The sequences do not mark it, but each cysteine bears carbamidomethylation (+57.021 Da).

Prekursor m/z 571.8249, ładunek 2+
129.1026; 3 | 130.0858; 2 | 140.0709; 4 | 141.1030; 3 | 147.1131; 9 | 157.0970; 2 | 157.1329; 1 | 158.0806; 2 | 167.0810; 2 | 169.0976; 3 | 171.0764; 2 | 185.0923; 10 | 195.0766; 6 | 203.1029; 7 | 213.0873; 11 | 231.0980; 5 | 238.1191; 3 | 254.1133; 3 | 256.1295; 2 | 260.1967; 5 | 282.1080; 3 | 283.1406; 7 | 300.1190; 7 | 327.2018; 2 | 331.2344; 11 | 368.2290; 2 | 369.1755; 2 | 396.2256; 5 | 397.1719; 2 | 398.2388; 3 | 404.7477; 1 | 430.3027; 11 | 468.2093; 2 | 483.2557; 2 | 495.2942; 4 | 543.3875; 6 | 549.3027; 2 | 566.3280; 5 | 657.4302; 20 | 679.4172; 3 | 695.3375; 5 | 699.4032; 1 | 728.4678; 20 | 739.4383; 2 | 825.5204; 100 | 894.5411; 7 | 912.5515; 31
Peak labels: 147.1131 y1 +K, 260.1967 y2 +L, 331.2344 y3 +A, 430.3027 y4 +V, 543.3875 y5 +I, 657.4302 y6 +N, 728.4678 y7 +A, 825.5204 y8 +P, 912.5515 y9 +S, 231.0980 b2 +ET, 129.1026 y1-H2O, 130.0858 y1-NH3, 404.7477 y8-NH3++, 894.5411 y9-H2O, 213.0873 b2-H2O, 300.1190 b3-H2O, 397.1719 b4-H2O, 468.2093 b5-H2O, 695.3375 b7-H2O, 203.1029 a2, 141.1030 internal PA-CO, 157.0970 internal SP-CO, 167.0810 internal SP-H2O, 169.0976 internal PA, 185.0923 internal SP, 238.1191 internal SPA-H2O, 256.1295 internal SPA, 283.1406 internal PAN, 327.2018 internal NIV, 396.2256 internal PANI, 398.2388 internal ANIV, 495.2942 internal PANIV, 566.3280 internal PANIVA
Assignment: ETSPANIVALK
Conf.: 99%
Chemical formula: C50H87N13O17
Precursor mass error: +0.8 ppm
Share of listed intensity explained: 90%
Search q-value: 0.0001
Measured neutral mass: 1141.635 Da

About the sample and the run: Organisms in this study: Spodoptera frugiperda and Trichoplusia ni. The sample: strain: High Five; material: cells; extract: tryptic peptides, high pH reversed-phase prefractionated; method: MaxQuant Andromeda peak list, HCD FTMS. The digestion used trypsin. The peak lists were processed by MaxQuant, which moves fragments of known charge to their 1+ m/z.